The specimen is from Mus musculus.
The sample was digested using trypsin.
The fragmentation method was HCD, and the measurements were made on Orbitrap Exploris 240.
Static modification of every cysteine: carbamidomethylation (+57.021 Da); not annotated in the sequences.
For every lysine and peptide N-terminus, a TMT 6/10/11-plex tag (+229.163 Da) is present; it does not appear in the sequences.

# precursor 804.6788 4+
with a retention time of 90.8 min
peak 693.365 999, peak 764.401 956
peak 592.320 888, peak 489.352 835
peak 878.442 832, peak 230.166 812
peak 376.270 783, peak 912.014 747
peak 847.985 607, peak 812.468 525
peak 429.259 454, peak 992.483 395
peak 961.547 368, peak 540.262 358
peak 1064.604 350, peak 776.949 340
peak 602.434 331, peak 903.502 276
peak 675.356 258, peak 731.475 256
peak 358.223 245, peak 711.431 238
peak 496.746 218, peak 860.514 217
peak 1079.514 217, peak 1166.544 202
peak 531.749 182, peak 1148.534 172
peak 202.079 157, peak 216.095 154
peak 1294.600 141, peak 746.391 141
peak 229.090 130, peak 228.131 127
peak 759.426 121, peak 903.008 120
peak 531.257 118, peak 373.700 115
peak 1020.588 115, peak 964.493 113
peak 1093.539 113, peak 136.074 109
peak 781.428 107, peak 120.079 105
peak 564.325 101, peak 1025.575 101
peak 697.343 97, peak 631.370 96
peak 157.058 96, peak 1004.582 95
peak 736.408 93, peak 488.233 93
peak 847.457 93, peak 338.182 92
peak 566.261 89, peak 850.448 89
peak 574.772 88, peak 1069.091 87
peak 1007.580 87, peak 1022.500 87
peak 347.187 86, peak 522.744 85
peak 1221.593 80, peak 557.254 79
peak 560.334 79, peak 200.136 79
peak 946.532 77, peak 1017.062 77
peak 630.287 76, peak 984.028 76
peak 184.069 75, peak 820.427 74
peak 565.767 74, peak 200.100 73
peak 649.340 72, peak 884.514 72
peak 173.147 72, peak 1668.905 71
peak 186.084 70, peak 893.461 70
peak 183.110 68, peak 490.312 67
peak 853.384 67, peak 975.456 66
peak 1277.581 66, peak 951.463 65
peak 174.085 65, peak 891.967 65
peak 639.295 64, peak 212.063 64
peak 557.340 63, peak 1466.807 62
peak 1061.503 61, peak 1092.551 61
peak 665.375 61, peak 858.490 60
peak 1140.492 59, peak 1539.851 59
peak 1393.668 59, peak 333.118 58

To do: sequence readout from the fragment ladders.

The 4+ precursor at m/z 804.6788 corresponds to a neutral mass of 3214.686 Da.

Stepping through the y ions from the C-terminus, beginning from water plus a proton (19.018):
y1 376.270: +357.252 = K(+229.16)
y2 489.352: +113.082 = L/I
y3 602.434: +113.082 = L/I
y4 731.475: +129.041 = E
y5 860.514: +129.039 = E
y6 1007.580: +147.066 = F
y7 1064.604: +57.024 = G
From the last y ion to the whole peptide (MH+): 2151.09 = a stretch that the mass alone does not identify

Here is the b series, read from the N-terminus and starting from a proton (1.007):
b1 358.223: +357.216 = Q with the terminal +229.16
b2 429.259: +71.036 = A
b3 592.320: +163.061 = Y
b4 693.365: +101.045 = T
b5 764.401: +71.036 = A
b6 878.442: +114.041 = N
b7 992.483: +114.041 = N
b8 1079.514: +87.031 = S
b9 1166.544: +87.030 = S
b10 1294.600: +128.056 = Q
b11 1393.668: +99.068 = V

Across the two ladders, b 1393.668 to the complement of y 1064.604: 758.43 = a stretch that the mass alone does not identify

Partial sequence: QAYTANNSSQV<758.43>GFEELLK. L stands for leucine or isoleucine, which have the same mass.

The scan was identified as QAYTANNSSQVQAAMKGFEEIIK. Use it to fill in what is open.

758.43: QAAMK[TMT6plex], 758.431 by calculation
The peptide's calculated mass is 3214.726 Da.

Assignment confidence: very high, 99%
Assigned peaks:
b4	693.365
b5	764.401
b3	592.320
y2	489.352
b6	878.442
cleaved tag	230.166
y1	376.270
y12^2+	912.014
y11^2+	847.985
y10^2+	812.468
b2	429.259
b7	992.483
y13^2+	961.547
y7	1064.604
y9^2+	776.949
y3	602.434
y12-NH3^2+	903.502
b4-H2O	675.356
y4	731.475
b1	358.223
y8^2+	711.431
y5	860.514
b8	1079.514
b9	1166.544
b9-H2O	1148.534
int(NS)	202.079
int(SQ)	216.095
b10	1294.600
b5-H2O	746.391
int(NN)	229.090
int(QV)	228.131
y12-H2O^2+	903.008
a7	964.493
Imm-Y	136.074
Imm-F	120.079
a3	564.325
y14^2+	1025.575
int(AAMK)	631.370
a5	736.408
a6	850.448
y15^2+	1069.091
y6	1007.580
int(AMK)	560.334
int(QV-CO)	200.136
y14-NH3^2+	1017.062
int(NS-H2O)	184.069
int(QA)	200.100
int(AN)	186.084
b7-NH3	975.456
b10-NH3	1277.581
int(NS-CO)	174.085
b8-H2O	1061.503
a4	665.375
b11	1393.668